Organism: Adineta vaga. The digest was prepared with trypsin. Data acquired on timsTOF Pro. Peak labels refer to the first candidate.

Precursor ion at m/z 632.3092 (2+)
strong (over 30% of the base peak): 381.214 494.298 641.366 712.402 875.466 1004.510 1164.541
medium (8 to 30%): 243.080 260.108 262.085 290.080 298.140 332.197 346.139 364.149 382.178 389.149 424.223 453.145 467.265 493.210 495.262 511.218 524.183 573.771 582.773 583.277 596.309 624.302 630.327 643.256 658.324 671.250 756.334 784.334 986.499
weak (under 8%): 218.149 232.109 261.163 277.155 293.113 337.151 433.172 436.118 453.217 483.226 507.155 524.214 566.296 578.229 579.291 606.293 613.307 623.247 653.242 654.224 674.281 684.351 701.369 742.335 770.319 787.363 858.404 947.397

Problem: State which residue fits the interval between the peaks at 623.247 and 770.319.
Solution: The interval measures 147.072 and matches phenylalanine (F), residue mass 147.068.

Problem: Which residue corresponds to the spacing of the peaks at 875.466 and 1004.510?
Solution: Gap of 129.044 observed, consistent with residue mass 129.043 for glutamate (E).

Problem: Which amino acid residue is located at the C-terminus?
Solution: K (lysine).

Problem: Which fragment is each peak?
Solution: y2 218.149 | a2 232.109 | b2 260.108 | internal C[Carbamidomethyl]E-CO 262.085 | internal LY 277.155 | internal C[Carbamidomethyl]E 290.080 | internal EY 293.113 | internal AFL 332.197 | internal EYA-H2O 346.139 | internal EYA 364.149 | y3 381.214 | internal YAF 382.178 | b3 389.149 | internal FLY 424.223 | internal C[Carbamidomethyl]EY 453.145 | y4 494.298 | internal YAFL 495.262 | internal EYAF 511.218 | internal C[Carbamidomethyl]EYA 524.183 | y9-H2O 2+ 573.771 | y9 2+ 582.773 | y9 2+ isotope 583.277 | b5 623.247 | y5 641.366 | y6 712.402 | b6 770.319 | y7 875.466 | y8-H2O 986.499 | y8 1004.510 | y9 1164.541

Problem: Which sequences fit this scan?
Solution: VC[Carbamidomethyl]EYAFLYAK
Confidence: 0.99
Lower-ranked matches: n/a